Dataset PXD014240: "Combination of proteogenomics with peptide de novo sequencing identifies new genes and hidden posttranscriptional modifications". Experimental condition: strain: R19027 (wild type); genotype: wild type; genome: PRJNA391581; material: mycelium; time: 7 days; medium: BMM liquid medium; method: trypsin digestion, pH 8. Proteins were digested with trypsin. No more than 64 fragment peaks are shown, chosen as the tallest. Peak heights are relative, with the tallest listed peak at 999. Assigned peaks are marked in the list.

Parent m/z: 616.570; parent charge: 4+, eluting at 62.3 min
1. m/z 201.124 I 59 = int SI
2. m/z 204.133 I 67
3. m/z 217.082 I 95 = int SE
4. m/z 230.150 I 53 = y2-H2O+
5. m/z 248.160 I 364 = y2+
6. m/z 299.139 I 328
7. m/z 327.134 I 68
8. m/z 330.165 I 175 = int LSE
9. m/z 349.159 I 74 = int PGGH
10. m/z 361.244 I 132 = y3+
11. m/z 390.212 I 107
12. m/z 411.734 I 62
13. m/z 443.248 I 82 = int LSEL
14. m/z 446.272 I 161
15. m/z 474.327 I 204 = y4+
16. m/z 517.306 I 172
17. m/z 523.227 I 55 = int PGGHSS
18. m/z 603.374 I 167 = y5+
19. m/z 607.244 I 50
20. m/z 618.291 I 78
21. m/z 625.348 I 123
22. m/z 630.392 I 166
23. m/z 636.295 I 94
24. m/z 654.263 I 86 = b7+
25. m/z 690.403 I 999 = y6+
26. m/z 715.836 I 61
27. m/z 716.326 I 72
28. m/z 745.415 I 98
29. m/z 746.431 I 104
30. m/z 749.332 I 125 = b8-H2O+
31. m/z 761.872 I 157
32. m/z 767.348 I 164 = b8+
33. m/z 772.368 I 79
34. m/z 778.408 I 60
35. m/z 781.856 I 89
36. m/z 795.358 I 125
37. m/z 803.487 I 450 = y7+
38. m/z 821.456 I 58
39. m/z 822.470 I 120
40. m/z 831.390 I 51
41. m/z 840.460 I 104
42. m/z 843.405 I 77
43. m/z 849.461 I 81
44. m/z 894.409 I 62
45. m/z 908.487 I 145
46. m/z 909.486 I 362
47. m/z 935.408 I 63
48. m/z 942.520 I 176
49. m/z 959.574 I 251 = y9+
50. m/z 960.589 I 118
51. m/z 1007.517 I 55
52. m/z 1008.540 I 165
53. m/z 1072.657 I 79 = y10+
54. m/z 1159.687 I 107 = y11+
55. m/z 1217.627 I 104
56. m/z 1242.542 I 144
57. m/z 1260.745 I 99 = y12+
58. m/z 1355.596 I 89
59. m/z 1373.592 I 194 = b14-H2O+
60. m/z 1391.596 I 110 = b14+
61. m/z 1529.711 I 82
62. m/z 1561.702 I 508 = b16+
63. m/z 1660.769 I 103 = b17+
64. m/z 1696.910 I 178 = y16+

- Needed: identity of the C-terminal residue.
  Lysine [K].

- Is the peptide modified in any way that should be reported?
  None.

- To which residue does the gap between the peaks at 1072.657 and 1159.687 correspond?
  They sit 87.030 apart, and that matches serine (S) (residue mass 87.032).

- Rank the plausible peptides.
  {"MPGGHSSIPSDHTSIGVLSELITK": 0.99}
Further peaks fit a co-eluting peptide: SRVPANLTVYDIAGLTR (3+), giving y4+ 446.272, y5+ 517.306, y6+ 630.392, y7+ 745.415, y8+ 908.487